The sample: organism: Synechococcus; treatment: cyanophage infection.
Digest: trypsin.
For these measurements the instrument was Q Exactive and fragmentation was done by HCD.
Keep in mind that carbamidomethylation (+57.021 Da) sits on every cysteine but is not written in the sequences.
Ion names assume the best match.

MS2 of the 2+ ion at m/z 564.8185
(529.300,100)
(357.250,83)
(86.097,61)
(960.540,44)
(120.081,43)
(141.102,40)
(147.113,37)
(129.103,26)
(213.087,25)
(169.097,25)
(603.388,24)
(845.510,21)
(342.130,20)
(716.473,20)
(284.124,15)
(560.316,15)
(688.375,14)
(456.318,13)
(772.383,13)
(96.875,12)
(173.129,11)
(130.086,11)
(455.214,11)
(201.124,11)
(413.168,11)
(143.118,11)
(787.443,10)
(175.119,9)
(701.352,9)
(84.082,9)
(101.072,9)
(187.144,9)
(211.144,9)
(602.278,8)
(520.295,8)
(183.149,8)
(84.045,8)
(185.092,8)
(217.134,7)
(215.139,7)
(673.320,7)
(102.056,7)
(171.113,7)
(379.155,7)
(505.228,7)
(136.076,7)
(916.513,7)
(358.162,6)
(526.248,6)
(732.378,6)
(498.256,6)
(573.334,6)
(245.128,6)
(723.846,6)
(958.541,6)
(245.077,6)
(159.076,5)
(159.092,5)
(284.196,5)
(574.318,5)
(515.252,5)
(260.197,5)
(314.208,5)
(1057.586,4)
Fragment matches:
y9++: 529.300
y3: 357.250
immonium L/I: 86.097
y8: 960.540
immonium F: 120.081
a2: 141.102
y1: 147.113
y1-H2O: 129.103
internal PD: 213.087
b2: 169.097
y5: 603.388
y7: 845.510
internal PDE: 342.130
y6: 716.473
b3: 284.124
y4: 456.318
b7: 772.383
y1-NH3: 130.086
internal PDEL: 455.214
b4: 413.168
internal PDELFV: 701.352
immonium K-NH3: 84.082
internal PI: 211.144
internal PDELF: 602.278
y9-H2O++: 520.295
internal PI-CO: 183.149
immonium E-H2O: 84.045
internal PD-CO: 185.092
b6: 673.320
immonium E: 102.056
internal DELF: 505.228
internal DEL: 358.162
b5: 526.248
a5: 498.256
internal DE: 245.077
y2: 260.197
y9: 1057.586
Call: APDELFVPIK, confident
PTMs: none
Molecular formula: C54H85N11O15
Calculated mass: 1127.6227 Da
Precursor mass error: -0.2 ppm
Matched intensity: 78%
Bond coverage: 9 of 9
Stretches of unproven order: none